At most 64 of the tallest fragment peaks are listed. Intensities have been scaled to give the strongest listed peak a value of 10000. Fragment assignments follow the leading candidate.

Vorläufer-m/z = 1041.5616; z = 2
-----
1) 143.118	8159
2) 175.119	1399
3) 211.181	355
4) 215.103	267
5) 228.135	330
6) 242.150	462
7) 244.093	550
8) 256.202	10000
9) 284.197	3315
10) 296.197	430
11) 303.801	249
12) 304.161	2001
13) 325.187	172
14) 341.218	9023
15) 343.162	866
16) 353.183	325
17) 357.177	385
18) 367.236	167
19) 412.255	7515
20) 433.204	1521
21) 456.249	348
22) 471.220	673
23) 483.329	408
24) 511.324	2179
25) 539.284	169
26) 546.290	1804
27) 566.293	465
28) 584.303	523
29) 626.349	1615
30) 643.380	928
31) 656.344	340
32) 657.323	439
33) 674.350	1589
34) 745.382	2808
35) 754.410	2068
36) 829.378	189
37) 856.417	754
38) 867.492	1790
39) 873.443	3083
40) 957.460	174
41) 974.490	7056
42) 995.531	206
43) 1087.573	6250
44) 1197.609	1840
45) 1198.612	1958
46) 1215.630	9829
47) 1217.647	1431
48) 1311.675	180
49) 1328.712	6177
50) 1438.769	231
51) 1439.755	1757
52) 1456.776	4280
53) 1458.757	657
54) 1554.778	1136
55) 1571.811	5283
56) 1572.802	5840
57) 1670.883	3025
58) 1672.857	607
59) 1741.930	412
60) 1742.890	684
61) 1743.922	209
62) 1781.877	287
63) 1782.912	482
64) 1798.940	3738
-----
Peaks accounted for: 175.119 y1, 304.161 y2, 433.204 y3, 546.290 y4, 674.350 y5, 745.382 y6, 873.443 y7, 974.490 y8, 1087.573 y9, 1215.630 y10, 1328.712 y11, 1456.776 y12, 1571.811 y13, 1670.883 y14, 1798.940 y16, 284.197 b2, 341.218 b3, 412.255 b4, 511.324 b5, 626.349 b6, 754.410 b7, 867.492 b8, 657.323 y5-NH3, 856.417 y7-NH3, 957.460 y8-NH3, 1198.612 y10-NH3, 1438.769 y12-H2O, 1439.755 y12-NH3, 1554.778 y13-NH3, 143.118 a1, 256.202 a2, 483.329 a5, 215.103 int VD, 228.135 int GAV, 242.150 int QI, 244.093 int DQ, 343.162 int VDQ, 357.177 int DQI, 456.249 int VDQI, 1572.802 y13 isotope
Assignment: [Carbamidomethyl]-IIGAVDQIQLTQAQLEER
Match confidence: fair

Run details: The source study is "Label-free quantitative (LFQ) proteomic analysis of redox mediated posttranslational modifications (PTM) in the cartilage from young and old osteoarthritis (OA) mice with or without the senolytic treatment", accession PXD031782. The sample was prepared from Mus musculus. Proteolysis was carried out with trypsin. Source instrument: Q Exactive HF.